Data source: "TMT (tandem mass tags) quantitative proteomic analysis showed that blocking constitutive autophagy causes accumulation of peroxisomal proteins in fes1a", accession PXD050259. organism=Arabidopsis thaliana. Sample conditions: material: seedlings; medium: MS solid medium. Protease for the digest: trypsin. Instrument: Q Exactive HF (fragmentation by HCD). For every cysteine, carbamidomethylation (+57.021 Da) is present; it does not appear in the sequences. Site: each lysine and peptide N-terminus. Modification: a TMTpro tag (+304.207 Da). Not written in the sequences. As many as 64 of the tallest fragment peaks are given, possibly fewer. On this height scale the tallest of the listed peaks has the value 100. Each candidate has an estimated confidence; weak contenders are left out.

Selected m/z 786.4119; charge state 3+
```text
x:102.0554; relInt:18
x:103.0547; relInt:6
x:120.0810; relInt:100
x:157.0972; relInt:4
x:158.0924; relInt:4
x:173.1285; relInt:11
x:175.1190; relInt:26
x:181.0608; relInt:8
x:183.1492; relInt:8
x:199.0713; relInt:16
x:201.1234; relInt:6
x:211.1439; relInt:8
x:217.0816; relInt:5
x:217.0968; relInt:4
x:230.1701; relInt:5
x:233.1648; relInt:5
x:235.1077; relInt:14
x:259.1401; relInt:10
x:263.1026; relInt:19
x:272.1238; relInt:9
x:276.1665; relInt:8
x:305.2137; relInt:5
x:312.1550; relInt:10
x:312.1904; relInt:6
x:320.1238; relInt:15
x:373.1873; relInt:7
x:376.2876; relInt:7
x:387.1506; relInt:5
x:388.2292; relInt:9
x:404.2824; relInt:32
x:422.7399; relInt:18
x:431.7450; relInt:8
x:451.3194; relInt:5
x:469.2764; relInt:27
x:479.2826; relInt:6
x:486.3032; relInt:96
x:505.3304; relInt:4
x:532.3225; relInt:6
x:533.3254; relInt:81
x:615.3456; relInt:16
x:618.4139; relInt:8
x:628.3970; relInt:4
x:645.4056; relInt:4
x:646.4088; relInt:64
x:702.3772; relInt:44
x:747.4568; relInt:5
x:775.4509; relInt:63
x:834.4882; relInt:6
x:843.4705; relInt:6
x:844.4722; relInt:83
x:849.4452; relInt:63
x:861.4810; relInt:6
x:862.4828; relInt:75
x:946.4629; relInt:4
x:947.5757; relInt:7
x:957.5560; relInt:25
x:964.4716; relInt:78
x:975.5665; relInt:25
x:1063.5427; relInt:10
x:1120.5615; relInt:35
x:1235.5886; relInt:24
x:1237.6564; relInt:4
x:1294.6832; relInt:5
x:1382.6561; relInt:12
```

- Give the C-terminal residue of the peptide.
  R = arginine.

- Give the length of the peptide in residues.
  Number of residues: 18.

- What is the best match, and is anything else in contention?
  VEIESLFDGVDFSEPLTR, probability 99%

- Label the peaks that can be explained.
  y1+ (175.1190), y2+ (276.1665), y4+ (486.3032), y5+ (615.3456), y6+ (702.3772), y7+ (849.4452), y8+ (964.4716), y9+ (1063.5427), y10+ (1120.5615), y11+ (1235.5886), y12+ (1382.6561), b1+ (404.2824), b2+ (533.3254), b3+ (646.4088), b4+ (775.4509), b5+ (862.4828), b6+ (975.5665), b8+ (1237.6564), b9+ (1294.6832), y1-NH3+ (158.0924), y2-NH3+ (259.1401), y4-NH3+ (469.2764), y8-H2O+ (946.4629), b3-H2O+ (628.3970), b5-H2O+ (844.4722), b6-H2O+ (957.5560), a1+ (376.2876), a2+ (505.3304), a3+ (618.4139), a4+ (747.4568), a5+ (834.4882), a6+ (947.5757), int(GV) (157.0972), int(SL-CO) (173.1285), int(PL-CO) (183.1492), int(ES-H2O) (199.0713), int(SL) (201.1234), int(PL) (211.1439), int(ES) (217.0816), int(FS-H2O) (217.0968), int(FS) (235.1077), int(FD) (263.1026), int(DGV) (272.1238), int(PLT) (312.1904), int(FDG) (320.1238), int(DGVD) (387.1506), E immonium (102.0554), F immonium (120.0810), intact tag (305.2137)